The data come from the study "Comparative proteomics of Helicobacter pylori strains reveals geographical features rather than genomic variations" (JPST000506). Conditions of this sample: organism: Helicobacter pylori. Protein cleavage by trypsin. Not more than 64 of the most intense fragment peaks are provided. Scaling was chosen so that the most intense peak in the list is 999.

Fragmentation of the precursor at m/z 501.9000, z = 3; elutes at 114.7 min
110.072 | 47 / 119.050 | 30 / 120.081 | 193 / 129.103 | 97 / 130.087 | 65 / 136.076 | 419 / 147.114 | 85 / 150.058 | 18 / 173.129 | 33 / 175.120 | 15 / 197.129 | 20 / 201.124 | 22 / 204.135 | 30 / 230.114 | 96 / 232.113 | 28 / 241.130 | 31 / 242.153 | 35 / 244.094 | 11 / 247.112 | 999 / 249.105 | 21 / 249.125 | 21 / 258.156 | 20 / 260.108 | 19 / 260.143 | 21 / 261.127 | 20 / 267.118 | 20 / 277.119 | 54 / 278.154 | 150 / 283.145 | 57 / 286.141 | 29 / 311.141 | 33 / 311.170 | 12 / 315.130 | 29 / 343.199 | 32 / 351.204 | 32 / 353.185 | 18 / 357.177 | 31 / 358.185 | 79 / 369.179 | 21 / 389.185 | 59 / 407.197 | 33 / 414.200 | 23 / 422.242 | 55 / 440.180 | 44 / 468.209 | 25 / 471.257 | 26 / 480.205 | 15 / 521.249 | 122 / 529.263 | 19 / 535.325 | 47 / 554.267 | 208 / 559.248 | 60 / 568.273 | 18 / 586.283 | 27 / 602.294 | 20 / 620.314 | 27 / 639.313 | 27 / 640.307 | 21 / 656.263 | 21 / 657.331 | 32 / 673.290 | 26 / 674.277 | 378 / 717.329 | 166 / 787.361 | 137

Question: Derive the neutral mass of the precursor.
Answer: The neutral mass is 1502.678 Da, from (m/z − 1.00728) × 3.

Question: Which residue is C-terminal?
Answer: Residue: lysine (K).

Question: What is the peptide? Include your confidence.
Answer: TREGN[Deamidated]DLYFEMK
ID confidence: confident, 98%
Alternatives: nothing close

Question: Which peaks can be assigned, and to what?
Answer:
147.11 → y1
278.15 → y2
407.20 → y3
554.27 → y4
717.33 → y5
258.16 → b2
559.25 → b5
674.28 → b6
787.36 → b7
129.10 → y1-H2O
130.09 → y1-NH3
260.14 → y2-H2O
261.13 → y2-NH3
389.19 → y3-H2O
241.13 → b2-NH3
656.26 → b6-H2O
249.13 → internal FE-CO
277.12 → internal FE
283.15 → internal YF-CO
311.14 → internal YF
440.18 → internal YFE
120.08 → imm(F)
136.08 → imm(Y)

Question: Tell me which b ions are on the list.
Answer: b2, b5, b6 and b7.